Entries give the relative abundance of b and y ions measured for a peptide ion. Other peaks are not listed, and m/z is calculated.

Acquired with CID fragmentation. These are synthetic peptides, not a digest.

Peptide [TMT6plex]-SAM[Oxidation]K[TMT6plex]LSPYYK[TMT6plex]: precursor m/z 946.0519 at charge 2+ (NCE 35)
pk 1574.902 0.020 y9
pk 1515.828 0.190 b9
pk 1503.865 0.040 y8
pk 1356.829 0.110 y7
pk 1352.765 0.110 b8
pk 1189.702 0.010 b7
pk 1092.649 0.400 b6
pk 1005.617 0.340 b5
pk 999.571 0.310 y6
pk 892.533 0.180 b4
pk 886.487 0.660 y5
pk 799.455 1.000 y4
pk 787.954 0.220 y9(2+)
pk 758.418 0.170 b9(2+)
pk 752.436 0.090 y8(2+)
pk 702.402 0.070 y3
pk 678.918 0.120 y7(2+)
pk 676.886 0.030 b8(2+)
pk 546.828 0.040 b6(2+)
pk 539.339 0.350 y2
pk 535.275 0.040 b3
pk 388.239 0.090 b2
pk 376.276 0.440 y1
pk 317.202 0.030 b1

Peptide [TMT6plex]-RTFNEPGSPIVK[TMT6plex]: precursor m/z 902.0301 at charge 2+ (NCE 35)
pk 1427.784 0.202 b11
pk 1417.789 0.091 y11
pk 1328.716 0.091 b10
pk 1316.741 0.040 y10
pk 1215.632 0.030 b9
pk 1169.673 0.051 y9
pk 1118.579 0.151 b8
pk 1055.630 0.051 y8
pk 1031.547 0.040 b7
pk 974.526 0.040 b6
pk 926.587 1.000 y7
pk 877.473 0.788 b5
pk 829.534 0.040 y6
pk 772.513 0.131 y5
pk 748.430 0.131 b4
pk 714.396 0.141 b11(2+)
pk 709.398 0.040 y11(2+)
pk 685.481 0.384 y4
pk 664.862 0.051 b10(2+)
pk 634.387 0.020 b3
pk 608.320 0.040 b9(2+)
pk 559.793 0.051 b8(2+)
pk 528.319 0.091 y8(2+)
pk 516.277 0.020 b7(2+)
pk 487.319 0.010 b2
pk 475.344 0.252 y2
pk 386.271 0.121 b1
pk 376.276 0.565 y1

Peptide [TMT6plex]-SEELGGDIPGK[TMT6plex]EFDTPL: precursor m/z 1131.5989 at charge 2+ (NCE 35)
pk 1687.910 0.010 y14
pk 1574.826 0.030 y13
pk 1517.805 0.010 y12
pk 1460.783 0.010 y11
pk 1345.756 0.160 y10
pk 1232.672 0.190 y9
pk 1135.620 0.010 y8
pk 1078.598 0.040 y7
pk 1066.052 0.020 b16(2+)
pk 1030.525 0.200 b8
pk 1017.525 0.250 b15(2+)
pk 973.501 0.010 y16(2+)
pk 967.001 1.000 b14(2+)
pk 917.441 0.490 b7
pk 909.488 0.040 b13(2+)
pk 835.954 0.060 b12(2+)
pk 802.414 0.020 b6
pk 771.432 0.060 b11(2+)
pk 745.393 0.030 b5
pk 688.371 0.050 b4
pk 575.287 0.060 b3
pk 446.245 0.030 b2

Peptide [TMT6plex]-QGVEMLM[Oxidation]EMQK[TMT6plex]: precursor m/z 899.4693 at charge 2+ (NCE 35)
pk 1440.710 0.400 y10
pk 1422.663 0.261 b10
pk 1383.688 0.077 y9
pk 1294.604 0.169 b9
pk 1284.620 0.400 y8
pk 1163.564 0.369 b8
pk 1155.577 0.415 y7
pk 1034.521 0.277 b7
pk 1024.537 0.292 y6
pk 911.453 0.169 y5
pk 887.486 0.523 b6
pk 774.402 0.785 b5
pk 764.417 0.508 y4
pk 720.859 0.062 y10(2+)
pk 692.348 0.015 y9(2+)
pk 643.361 1.000 b4
pk 642.814 0.046 y8(2+)
pk 635.375 0.815 y3
pk 514.319 0.569 b3
pk 504.334 0.323 y2
pk 415.250 0.323 b2
pk 376.276 0.539 y1
pk 358.229 0.477 b1

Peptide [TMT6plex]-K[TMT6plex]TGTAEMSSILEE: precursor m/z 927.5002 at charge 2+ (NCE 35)
pk 1577.897 0.020 b11
pk 1464.813 0.050 b10
pk 1351.729 0.040 b9
pk 1267.572 0.020 y12
pk 1264.697 0.050 b8
pk 1177.665 0.070 b7
pk 1109.503 0.020 y10
pk 1046.625 0.110 b6
pk 937.418 0.010 y8
pk 917.582 0.040 b5
pk 853.974 1.000 b12(2+)
pk 846.545 0.070 b4
pk 808.376 0.050 y7
pk 789.452 0.830 b11(2+)
pk 745.497 0.030 b3
pk 732.910 0.520 b10(2+)
pk 688.476 0.030 b2
pk 677.335 0.040 y6
pk 676.368 0.740 b9(2+)
pk 632.852 0.270 b8(2+)
pk 589.336 0.100 b7(2+)
pk 587.428 0.050 b1
pk 523.816 0.150 b6(2+)
pk 390.187 0.010 y3

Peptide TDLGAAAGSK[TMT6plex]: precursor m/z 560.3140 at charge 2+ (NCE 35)
pk 790.462 0.090 y7
pk 744.352 0.190 b9
pk 733.441 0.070 y6
pk 662.403 0.340 y5
pk 657.320 0.140 b8
pk 600.299 0.530 b7
pk 591.366 0.500 y4
pk 529.262 0.470 b6
pk 520.329 1.000 y3
pk 509.790 0.030 y9(2+)
pk 463.308 0.270 y2
pk 458.225 0.180 b5
pk 452.277 0.140 y8(2+)
pk 395.735 0.020 y7(2+)
pk 387.187 0.050 b4
pk 376.276 0.360 y1
pk 331.705 0.020 y5(2+)
pk 330.166 0.040 b3

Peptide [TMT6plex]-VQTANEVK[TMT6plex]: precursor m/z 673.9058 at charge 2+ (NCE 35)
pk 1018.573 0.780 y7
pk 971.536 0.530 b7
pk 890.514 0.520 y6
pk 872.468 1.000 b6
pk 789.467 0.430 y5
pk 743.425 0.190 b5
pk 718.430 0.280 y4
pk 629.382 0.710 b4
pk 604.387 0.230 y3
pk 558.345 0.430 b3
pk 509.790 0.110 y7(2+)
pk 475.344 0.760 y2
pk 457.297 0.510 b2
pk 445.761 0.050 y6(2+)
pk 376.276 0.920 y1
pk 359.718 0.050 y4(2+)
pk 329.239 0.470 b1